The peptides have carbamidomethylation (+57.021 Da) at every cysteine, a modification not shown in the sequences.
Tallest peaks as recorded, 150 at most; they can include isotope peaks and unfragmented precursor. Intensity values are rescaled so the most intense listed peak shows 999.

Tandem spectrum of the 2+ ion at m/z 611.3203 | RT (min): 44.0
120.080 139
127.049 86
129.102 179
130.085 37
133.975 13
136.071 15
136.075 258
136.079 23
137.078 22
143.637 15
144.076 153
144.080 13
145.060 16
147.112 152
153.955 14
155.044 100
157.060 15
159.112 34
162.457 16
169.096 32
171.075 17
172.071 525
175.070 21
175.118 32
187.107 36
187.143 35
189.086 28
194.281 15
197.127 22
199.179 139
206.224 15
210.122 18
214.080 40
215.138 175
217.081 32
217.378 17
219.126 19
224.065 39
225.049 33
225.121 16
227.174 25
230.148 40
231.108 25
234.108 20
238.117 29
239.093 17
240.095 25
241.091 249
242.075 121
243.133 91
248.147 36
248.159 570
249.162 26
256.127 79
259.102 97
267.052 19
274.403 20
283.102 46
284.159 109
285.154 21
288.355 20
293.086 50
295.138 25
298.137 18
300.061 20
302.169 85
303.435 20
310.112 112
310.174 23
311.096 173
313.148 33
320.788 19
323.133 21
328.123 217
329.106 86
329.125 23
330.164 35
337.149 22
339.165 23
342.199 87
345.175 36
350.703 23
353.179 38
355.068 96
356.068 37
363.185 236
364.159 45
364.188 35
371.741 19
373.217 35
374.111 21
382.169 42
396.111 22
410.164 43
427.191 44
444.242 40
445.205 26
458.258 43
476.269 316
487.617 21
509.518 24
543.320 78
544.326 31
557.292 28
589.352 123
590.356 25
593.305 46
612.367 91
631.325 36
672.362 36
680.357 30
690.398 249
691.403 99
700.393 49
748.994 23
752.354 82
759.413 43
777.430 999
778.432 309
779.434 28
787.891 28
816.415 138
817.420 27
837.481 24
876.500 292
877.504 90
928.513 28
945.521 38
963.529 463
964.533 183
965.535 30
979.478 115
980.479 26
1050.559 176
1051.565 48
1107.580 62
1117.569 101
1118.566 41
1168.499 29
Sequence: NGSSVSTILDTK [very strong]
Matched intensity: 69%
Bond coverage: 11 of 11
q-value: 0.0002
From protein: MICOS complex subunit MIC10 (MIC10, Q96VH5)
Protein positions: 22-33
Organism: Saccharomyces cerevisiae
Peaks accounted for: internal-GS-H2O (127.049), y1-H2O+ (129.102), y1-NH3+ (130.085), a2+ (144.076), internal-GS (145.060), y1+ (147.112), b2-NH3+ (155.044), internal-SS-H2O (157.060), internal-SV-CO (159.112), internal-SV-H2O (169.096), internal-ST-H2O (171.075), b2+ (172.071), internal-SS (175.070), internal-SV (187.107), internal-TI-CO (187.143), internal-ST (189.086), internal-TI-H2O (197.127), internal-IL-CO (199.179), internal-TI (215.138), internal-DT (217.081), internal-IL (227.174), y2-H2O+ (230.148), a3+ (231.108), b3-H2O+ (241.091), b3-NH3+ (242.075), y2+ (248.159), y2+ 13C (249.162), b3+ (259.102), internal-STI-H2O (284.159), internal-STI (302.169), b4-H2O+ (328.123), b4-NH3+ (329.106), b4-H2O+ 13C (329.125), internal-LDT (330.164), internal-ILD (342.199), y3-H2O+ (345.175), y3+ (363.185), y3+ 13C (364.188), b5-H2O+ (427.191), b5+ (445.205), y4-H2O+ (458.258), y4+ (476.269), y5+ (589.352), y5+ 13C (590.356), y6+ (690.398), y6+ 13C (691.403), y7-H2O+ (759.413), y7+ (777.430), y7+ 13C (778.432), y7+ 13C2 (779.434), y8+ (876.500), y8+ 13C (877.504), y9-H2O+ (945.521), y9+ (963.529), y9+ 13C (964.533), y9+ 13C2 (965.535), y10+ (1050.559), y10+ 13C (1051.565), y11+ (1107.580)

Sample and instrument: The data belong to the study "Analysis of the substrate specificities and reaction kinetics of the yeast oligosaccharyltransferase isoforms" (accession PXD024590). In terms of species, the sample is from Saccharomyces cerevisiae. Recorded for this sample: strain: BY4742 derivative; material: purified oligosaccharyltransferase complex; genotype: OST3 complex only (ost6 deletion, OST3 overexpression, OST4-1D4 tag); extract: tryptic peptides, EndoH deglycosylated. Digestion was done with trypsin. Fragment spectra were generated by HCD and measured on Q Exactive.